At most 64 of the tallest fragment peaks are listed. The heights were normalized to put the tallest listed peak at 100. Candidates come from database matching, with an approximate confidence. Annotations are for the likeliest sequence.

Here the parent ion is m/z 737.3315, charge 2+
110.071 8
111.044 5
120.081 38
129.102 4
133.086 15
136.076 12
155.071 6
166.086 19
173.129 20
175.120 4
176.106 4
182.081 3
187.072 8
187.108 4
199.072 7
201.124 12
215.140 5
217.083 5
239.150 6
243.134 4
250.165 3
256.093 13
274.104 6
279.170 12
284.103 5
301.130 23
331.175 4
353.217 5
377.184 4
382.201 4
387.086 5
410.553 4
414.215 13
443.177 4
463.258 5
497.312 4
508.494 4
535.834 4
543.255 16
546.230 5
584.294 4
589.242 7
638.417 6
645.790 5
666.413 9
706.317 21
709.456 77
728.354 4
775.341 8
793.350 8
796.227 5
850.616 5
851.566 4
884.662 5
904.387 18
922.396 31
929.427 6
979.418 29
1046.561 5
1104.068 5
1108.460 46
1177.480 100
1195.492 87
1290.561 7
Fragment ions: 166.086 y(1); 279.170 y(2); 301.130 b(2); 414.215 b(3); 543.255 b(4); 706.317 b(5); 793.350 b(6); 922.396 b(7); 979.418 b(8); 1108.460 b(9); 1195.492 b(10); 775.341 b(6)-H2O; 904.387 b(7)-H2O; 1177.480 b(10)-H2O; 589.242 b(10)-H2O++; 1290.561 b(11)-H2O; 645.790 b(11)-H2O++; 173.129 internal-SL-CO; 187.072 internal-EG; 199.072 internal-SE-H2O; 201.124 internal-SL; 215.140 internal-LE-CO; 217.083 internal-SE; 243.134 internal-LE; 256.093 internal-SEG-H2O; 274.104 internal-SEG; 110.071 Imm-H; 120.081 Imm-F; 136.076 Imm-Y
Best hit: YHLEYSEGESLF (prob. 0.99)
PTMs: none; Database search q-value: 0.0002; Residues the ladder does not order: Y1-H2

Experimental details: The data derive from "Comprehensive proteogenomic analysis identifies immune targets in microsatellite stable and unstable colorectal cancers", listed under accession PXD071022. Biological source: Homo sapiens. Experimental condition: material: primary tumor tissue (colon); clinical group: colorectal adenocarcinoma; extract: HLA class I peptides (W6/32 immunoprecipitation). Digestion enzyme: none used. What were the spectra measured on? Orbitrap Ascend.